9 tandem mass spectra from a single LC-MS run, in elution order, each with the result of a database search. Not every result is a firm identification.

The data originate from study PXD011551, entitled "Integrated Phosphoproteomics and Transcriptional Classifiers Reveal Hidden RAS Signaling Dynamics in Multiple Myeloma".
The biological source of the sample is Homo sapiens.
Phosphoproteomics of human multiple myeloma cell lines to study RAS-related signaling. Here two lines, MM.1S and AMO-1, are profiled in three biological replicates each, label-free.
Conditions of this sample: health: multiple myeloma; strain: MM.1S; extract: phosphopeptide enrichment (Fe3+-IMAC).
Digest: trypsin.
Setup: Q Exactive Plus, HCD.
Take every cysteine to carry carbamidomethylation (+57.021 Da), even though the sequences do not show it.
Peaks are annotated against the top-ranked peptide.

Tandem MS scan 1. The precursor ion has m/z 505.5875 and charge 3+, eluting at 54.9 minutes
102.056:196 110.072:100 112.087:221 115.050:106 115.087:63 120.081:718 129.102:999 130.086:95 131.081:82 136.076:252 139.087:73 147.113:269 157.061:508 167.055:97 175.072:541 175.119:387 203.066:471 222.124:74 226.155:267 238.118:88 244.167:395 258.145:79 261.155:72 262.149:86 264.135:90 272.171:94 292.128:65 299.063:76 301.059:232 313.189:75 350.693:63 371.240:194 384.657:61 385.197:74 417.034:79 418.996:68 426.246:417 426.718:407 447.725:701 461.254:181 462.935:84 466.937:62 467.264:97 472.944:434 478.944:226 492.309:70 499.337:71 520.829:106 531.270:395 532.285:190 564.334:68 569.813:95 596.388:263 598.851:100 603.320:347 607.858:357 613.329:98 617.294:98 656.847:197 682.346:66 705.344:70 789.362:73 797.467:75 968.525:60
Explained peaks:
- y1, 147.11
- y2, 244.17
- y8, 968.53
- y10^2, 569.81
- y11^2, 613.33
- y12^2, 656.85
- b2, 203.07
- y1-H2O, 129.10
- y1-NH3, 130.09
- y2-H2O, 226.16
- y3-H3PO4, 313.19
- y9-H3PO4^2, 492.31
- y10-H3PO4^2, 520.83
- y11-H3PO4^2, 564.33
- y12-H3PO4^2, 607.86
- y13-H2O^2, 705.34
- a2, 175.07
- internal SGL, 258.15
Match: SDSSGLTSLKKS(ph)PK
Match confidence: low
Not ruled out: SDSSGLT(ph)SLKKSPK [very low]; SDSSGLTS(ph)LKKSPK [very low]
Source protein: Nucleolar protein 8 (NOL8, Q76FK4)
Protein positions: 712-725

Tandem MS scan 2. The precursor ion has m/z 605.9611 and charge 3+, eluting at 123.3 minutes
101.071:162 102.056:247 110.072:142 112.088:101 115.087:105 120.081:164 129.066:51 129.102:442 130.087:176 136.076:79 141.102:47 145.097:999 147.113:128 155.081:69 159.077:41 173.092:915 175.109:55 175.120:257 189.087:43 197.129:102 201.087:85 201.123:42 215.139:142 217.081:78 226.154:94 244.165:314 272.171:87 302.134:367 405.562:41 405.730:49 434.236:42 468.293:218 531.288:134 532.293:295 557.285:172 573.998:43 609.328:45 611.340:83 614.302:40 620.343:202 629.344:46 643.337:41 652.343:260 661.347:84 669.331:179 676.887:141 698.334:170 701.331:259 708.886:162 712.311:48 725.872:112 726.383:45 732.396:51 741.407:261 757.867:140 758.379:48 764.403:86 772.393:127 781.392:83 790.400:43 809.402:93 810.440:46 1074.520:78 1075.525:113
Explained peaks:
- y1, 175.12
- y4, 532.29
- y10^2, 614.30
- y12^2, 701.33
- y13^2, 757.87
- b2, 173.09
- b3, 302.13
- y4-CH4SO, 468.29
- y12-H3PO4^2, 652.34
- y12-CH4SO^2, 669.33
- y13-H3PO4^2, 708.89
- y13-CH4SO^2, 725.87
- b2-H2O, 155.08
- b15-H3PO4^2, 772.39
- a2, 145.10
- internal ST, 189.09
- internal AE, 201.09
- internal IS, 201.12
- Imm-E, 102.06
- Imm-R-NH3, 112.09
Match: TAEISSTALRSS(ph)PIM(ox)R
Match confidence: medium
Not ruled out: TAEISSTALRS(ph)SPIM(ox)R [very low]

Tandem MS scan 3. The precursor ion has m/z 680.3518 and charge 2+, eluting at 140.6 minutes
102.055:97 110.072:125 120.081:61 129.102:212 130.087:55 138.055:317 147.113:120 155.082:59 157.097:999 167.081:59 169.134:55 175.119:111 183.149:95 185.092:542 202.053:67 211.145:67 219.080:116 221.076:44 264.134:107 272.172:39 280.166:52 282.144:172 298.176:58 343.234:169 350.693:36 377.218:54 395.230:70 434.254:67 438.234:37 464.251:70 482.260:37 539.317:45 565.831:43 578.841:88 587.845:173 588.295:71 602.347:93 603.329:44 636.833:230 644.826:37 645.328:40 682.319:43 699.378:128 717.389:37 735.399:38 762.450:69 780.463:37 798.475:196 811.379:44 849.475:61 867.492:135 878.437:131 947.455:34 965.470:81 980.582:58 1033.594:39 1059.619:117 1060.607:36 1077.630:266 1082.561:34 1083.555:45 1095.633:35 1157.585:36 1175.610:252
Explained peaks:
- y1, 147.11
- y3, 343.23
- y6, 682.32
- y8, 878.44
- y9, 965.47
- y11, 1175.61
- y12^2, 636.83
- b2, 185.09
- b3, 282.14
- b4, 395.23
- b5, 482.26
- b8, 735.40
- y1-H2O, 129.10
- y1-NH3, 130.09
- y8-H3PO4, 780.46
- y9-H3PO4, 867.49
- y9-H2O, 947.46
- y9-H3PO4^2, 434.25
- y10-H3PO4, 980.58
- y11-H3PO4, 1077.63
- y11-H3PO4^2, 539.32
- y12-H3PO4^2, 587.85
- b2-H2O, 167.08
- b3-H2O, 264.13
- b4-H2O, 377.22
- b5-H2O, 464.25
- b8-H2O, 717.39
- a2, 157.10
- internal PL-CO, 183.15
- internal PL, 211.15
- internal PLS-H2O, 280.17
- internal PLS, 298.18
Match: SPPLSPVGTT(ph)PVK
Match confidence: low
Not ruled out: SPPLS(ph)PVGTTPVK [very low]; SPPLSPVGT(ph)TPVK [very low]
Source protein: Ashwin (C2orf49, Q9BVC5)
Protein positions: 189-201

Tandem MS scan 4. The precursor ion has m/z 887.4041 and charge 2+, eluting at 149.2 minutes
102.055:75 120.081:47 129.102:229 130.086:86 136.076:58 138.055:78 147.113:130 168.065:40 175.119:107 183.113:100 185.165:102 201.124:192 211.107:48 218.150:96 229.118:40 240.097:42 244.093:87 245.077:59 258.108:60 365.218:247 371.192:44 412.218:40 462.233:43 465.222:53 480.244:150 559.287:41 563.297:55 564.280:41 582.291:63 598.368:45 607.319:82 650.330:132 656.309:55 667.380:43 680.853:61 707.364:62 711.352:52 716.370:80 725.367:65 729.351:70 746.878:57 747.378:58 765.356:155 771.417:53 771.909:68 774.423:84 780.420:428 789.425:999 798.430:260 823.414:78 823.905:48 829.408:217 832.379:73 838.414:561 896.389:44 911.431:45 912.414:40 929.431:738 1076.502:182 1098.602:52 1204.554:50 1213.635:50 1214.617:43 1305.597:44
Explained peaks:
- y1, 147.11
- y2, 218.15
- y3, 365.22
- y4, 480.24
- b2, 201.12
- b5, 598.37
- y1-H2O, 129.10
- y1-NH3, 130.09
- y4-H2O, 462.23
- b2-H2O, 183.11
- b11-H3PO4^2, 656.31
- b13-H3PO4^2, 765.36
- prec-H3PO4^2, 838.41
- Imm-F, 120.08
Match: LSLQRSS(ph)S(ph)FKDFAK
Match confidence: medium
Not ruled out: LSLQRS(ph)SS(ph)FKDFAK [very low]; LSLQRS(ph)S(ph)SFKDFAK [very low]
Source protein: SAM and SH3 domain-containing protein 3 (SASH3, O75995)
Protein positions: 20-33

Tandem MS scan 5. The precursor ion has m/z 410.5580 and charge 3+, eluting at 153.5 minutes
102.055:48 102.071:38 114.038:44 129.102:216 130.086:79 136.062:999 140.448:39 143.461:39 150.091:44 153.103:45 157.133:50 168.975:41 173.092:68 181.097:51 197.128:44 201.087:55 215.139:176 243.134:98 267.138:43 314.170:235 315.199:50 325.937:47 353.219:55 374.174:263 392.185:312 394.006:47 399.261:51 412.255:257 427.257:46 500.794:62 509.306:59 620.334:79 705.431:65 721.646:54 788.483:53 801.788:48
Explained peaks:
- y3, 315.20
- y4, 412.26
- y5, 509.31
- b2, 243.13
- b3, 314.17
- b4, 427.26
- y1-H2O, 129.10
- y1-NH3, 130.09
- y7-H3PO4, 705.43
- y7-H3PO4^2, 353.22
- a2, 215.14
- a4, 399.26
- Imm-E, 102.06
Match: LEAIIT(ph)PPPAK
Match confidence: high
Source protein: Core histone macro-H2A.1 (MACROH2A1, O75367)
Protein positions: 124-134
Order not fixed by the main ion series: L1-E2, I5-T6, P9-K11

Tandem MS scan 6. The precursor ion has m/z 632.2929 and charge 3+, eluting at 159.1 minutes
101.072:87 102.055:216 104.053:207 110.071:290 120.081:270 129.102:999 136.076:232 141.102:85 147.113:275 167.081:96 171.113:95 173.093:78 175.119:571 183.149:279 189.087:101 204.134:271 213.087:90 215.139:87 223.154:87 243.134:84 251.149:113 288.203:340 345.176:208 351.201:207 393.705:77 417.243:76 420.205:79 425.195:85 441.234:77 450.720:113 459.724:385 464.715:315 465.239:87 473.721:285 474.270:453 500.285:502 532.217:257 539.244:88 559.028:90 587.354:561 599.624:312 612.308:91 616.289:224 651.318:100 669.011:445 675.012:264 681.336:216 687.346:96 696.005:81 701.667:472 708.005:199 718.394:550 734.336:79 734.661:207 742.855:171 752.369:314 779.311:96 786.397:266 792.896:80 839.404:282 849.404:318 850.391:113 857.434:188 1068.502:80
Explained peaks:
- y1, 147.11
- y2, 204.13
- y3, 351.20
- y4, 465.24
- y5, 612.31
- y6, 779.31
- b3, 345.18
- b3^2, 173.09
- b6, 616.29
- b8, 786.40
- b8^2, 393.71
- b9, 857.43
- y1-H2O, 129.10
- y6-H3PO4, 681.34
- y7-H3PO4, 752.37
- y8-H3PO4, 839.40
- y8-H3PO4^2, 420.21
- y11-H3PO4, 1068.50
- b4-NH3, 425.20
- prec-H3PO4^3, 599.62
- Imm-F, 120.08
Match: KTDPSSLGATSAS(ph)FNFGK
Match confidence: high
Source protein: Nuclear pore complex protein Nup50 (NUP50, Q9UKX7)
Protein positions: 258-275
Order not fixed by the main ion series: K1-D3, P4-S6, L7-G8, T10-A12

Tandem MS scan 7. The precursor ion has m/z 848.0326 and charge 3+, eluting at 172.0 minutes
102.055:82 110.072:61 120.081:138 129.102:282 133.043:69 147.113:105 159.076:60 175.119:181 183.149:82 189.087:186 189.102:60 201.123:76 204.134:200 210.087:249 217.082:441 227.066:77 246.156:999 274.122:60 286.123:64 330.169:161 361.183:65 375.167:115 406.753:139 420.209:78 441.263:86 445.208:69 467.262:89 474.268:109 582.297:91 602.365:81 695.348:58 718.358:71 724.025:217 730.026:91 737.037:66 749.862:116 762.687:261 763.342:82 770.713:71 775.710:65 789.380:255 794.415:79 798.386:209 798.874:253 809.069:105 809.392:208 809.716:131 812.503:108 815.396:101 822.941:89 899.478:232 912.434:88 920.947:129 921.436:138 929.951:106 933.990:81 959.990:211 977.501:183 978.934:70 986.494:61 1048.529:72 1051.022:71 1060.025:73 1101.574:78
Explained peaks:
- y1, 175.12
- y2, 246.16
- y3, 361.18
- y4, 474.27
- y5, 602.37
- y7, 812.50
- y7^2, 406.75
- y10^2, 582.30
- y13^2, 763.34
- y16^2, 921.44
- y17^2, 978.93
- b2, 159.08
- y8-H3PO4^2, 441.26
- y9-H2O, 1048.53
- y17-H3PO4^2, 929.95
- y18-H3PO4^2, 986.49
- y19-H3PO4^2, 1060.03
- b4-H3PO4, 375.17
- internal LDT, 330.17
- Imm-F, 120.08
- Imm-C(cam), 133.04
Match: ASS(ph)FLDTSKDCSPSS(ph)PLKLDAR
Match confidence: medium
Not ruled out: AS(ph)SFLDTSKDCSPSS(ph)PLKLDAR [very low]
Source protein: DmX-like protein 1 (DMXL1, Q9Y485)
Protein positions: 1894-1915

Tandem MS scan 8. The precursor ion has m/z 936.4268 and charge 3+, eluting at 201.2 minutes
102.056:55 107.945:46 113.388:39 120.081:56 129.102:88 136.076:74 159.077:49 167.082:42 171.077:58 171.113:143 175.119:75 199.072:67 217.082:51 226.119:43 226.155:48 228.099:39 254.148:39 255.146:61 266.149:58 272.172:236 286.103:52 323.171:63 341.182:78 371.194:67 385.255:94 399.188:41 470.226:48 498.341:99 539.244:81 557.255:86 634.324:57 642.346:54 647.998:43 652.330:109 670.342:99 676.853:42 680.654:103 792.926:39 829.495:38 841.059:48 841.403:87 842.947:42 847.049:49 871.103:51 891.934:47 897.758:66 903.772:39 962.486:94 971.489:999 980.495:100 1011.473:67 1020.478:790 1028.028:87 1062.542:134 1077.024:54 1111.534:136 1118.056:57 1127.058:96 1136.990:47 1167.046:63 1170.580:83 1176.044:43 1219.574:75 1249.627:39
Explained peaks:
- y1, 175.12
- y2, 272.17
- y3, 385.26
- y4, 498.34
- y11^2, 676.85
- y14^2, 841.40
- y15^2, 891.93
- y17^2, 1020.48
- y18^2, 1077.02
- b2, 171.11
- y2-NH3, 255.15
- y15-H3PO4^2, 842.95
- y17-H3PO4^2, 971.49
- y17-H2O^2, 1011.47
- y18-H3PO4^2, 1028.03
- y19-H3PO4^2, 1111.53
- y20-H3PO4^2, 1176.04
- b3-H2O, 254.15
- b4-H2O, 341.18
- b5-H2O, 470.23
- b6-H3PO4, 557.26
- b7-H3PO4, 670.34
- b22-H3PO4^2, 1219.57
- prec-H3PO4^3, 903.77
- internal GT, 159.08
- internal SE-H2O, 199.07
- internal SE, 217.08
- Imm-E, 102.06
Match: LGTSES(ph)LPCTAEELSRS(ph)TTELLPR
Match confidence: very low
Not ruled out: LGTSES(ph)LPCTAEELS(ph)RSTTELLPR [very low]; LGTSES(ph)LPCTAEELSRSTT(ph)ELLPR [very low]; LGTSES(ph)LPCTAEELSRST(ph)TELLPR [very low]
Source protein: Serine/threonine-protein kinase D2 (PRKD2, Q9BZL6)
Protein positions: 209-232

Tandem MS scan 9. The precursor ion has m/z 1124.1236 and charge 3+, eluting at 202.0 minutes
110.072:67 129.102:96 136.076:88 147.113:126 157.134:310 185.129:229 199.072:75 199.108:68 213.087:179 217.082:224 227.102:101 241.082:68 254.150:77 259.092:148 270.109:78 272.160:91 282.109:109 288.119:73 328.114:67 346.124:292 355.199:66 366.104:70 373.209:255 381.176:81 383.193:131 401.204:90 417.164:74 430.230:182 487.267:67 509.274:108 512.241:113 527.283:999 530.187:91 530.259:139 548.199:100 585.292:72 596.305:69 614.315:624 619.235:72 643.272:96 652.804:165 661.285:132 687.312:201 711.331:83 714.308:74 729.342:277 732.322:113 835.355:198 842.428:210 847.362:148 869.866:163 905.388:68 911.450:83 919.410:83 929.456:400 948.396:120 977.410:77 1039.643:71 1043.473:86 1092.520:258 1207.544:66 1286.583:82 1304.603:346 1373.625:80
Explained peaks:
- y1, 147.11
- y3, 373.21
- y4, 430.23
- y5, 527.28
- y6, 614.32
- y7, 729.34
- y8, 842.43
- y9, 929.46
- y10, 1092.52
- y11, 1207.54
- y12, 1304.60
- y12^2, 652.80
- y15^2, 835.36
- b2, 185.13
- b3, 272.16
- b4, 401.20
- b6, 661.29
- b7, 732.32
- b9, 948.40
- y1-H2O, 129.10
- y3-H2O, 355.20
- y5-H2O, 509.27
- y6-H2O, 596.31
- y7-H2O, 711.33
- y9-H2O, 911.45
- y12-H2O, 1286.58
- y13-H3PO4, 1373.63
- y13-H3PO4^2, 687.31
- y16-H3PO4^2, 869.87
- y17-H3PO4^2, 905.39
- y19-H3PO4^2, 977.41
- b3-H2O, 254.15
- b4-H2O, 383.19
- b5-H2O, 512.24
- b6-H2O, 643.27
- b7-H2O, 714.31
- b10-H2O, 1043.47
- a2, 157.13
- internal SE-H2O, 199.07
- internal PT, 199.11
- internal PD, 213.09
- internal SE, 217.08
- internal PE, 227.10
- internal EE-H2O, 241.08
- internal EE, 259.09
- internal ADT-H2O, 270.11
- internal ADT, 288.12
- internal SEE-H2O, 328.11
- internal SEE, 346.12
- internal S(ph)PT, 366.10
- internal PGPE, 381.18
- Imm-Y, 136.08
Match: ALSEEMADTLEEGSAS(ph)PTS(ph)PDYSLDSPGPEK
Match confidence: fairly high
Source protein: SAM and SH3 domain-containing protein 3 (SASH3, O75995)
Protein positions: 95-125
Order not fixed by the main ion series: A1-L2, E5-M6, D8-T9, L10-S16, P17-S19, P29-E30